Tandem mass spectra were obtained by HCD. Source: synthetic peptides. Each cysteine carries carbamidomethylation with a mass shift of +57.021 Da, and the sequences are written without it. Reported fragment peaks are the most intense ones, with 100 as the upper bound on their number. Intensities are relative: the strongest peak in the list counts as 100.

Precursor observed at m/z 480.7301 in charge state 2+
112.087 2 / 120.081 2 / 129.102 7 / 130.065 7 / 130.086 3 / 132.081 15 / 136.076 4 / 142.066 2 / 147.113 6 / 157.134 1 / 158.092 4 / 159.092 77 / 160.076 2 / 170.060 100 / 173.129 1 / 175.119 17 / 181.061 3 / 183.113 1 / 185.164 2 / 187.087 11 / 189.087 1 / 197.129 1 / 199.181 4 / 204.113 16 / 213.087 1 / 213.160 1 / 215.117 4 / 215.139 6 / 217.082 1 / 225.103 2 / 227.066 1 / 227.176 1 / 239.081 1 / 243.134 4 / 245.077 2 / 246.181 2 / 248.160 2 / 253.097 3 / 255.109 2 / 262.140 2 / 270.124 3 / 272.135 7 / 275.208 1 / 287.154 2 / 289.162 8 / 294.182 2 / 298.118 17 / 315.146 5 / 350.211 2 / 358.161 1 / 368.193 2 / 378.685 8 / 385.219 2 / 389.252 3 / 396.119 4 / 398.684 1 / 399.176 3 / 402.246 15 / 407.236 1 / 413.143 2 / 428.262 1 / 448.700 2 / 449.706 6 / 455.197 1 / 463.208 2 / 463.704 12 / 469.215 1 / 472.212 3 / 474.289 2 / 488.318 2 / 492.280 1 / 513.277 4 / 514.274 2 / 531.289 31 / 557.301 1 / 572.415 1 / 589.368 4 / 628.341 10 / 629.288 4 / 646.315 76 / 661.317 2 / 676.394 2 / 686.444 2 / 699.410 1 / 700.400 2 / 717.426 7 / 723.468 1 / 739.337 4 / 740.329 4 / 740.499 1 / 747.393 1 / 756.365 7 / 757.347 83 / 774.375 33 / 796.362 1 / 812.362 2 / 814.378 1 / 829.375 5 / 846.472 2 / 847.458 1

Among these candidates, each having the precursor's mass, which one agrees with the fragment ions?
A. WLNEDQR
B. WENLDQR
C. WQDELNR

C. How many b and y ions match? 2 for A, 3 for B and 7 for C.

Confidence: very high, 99%
Fragment matches:
175.119  y1
289.162  y2
402.246  y3
531.289  y4
646.315  y5
774.375  y6
315.146  b2
158.092  y1-NH3
272.135  y2-NH3
385.219  y3-NH3
513.277  y4-H2O
629.288  y5-NH3
756.365  y6-H2O
757.347  y6-NH3
378.685  y6-H2O^2
298.118  b2-NH3
413.143  b3-NH3
287.154  a2
215.139  EL-CO internal
217.082  DE-CO internal
227.066  DE-H2O internal
243.134  EL internal
245.077  DE internal
358.161  DEL internal
112.087  Imm-R-NH3
159.092  Imm-W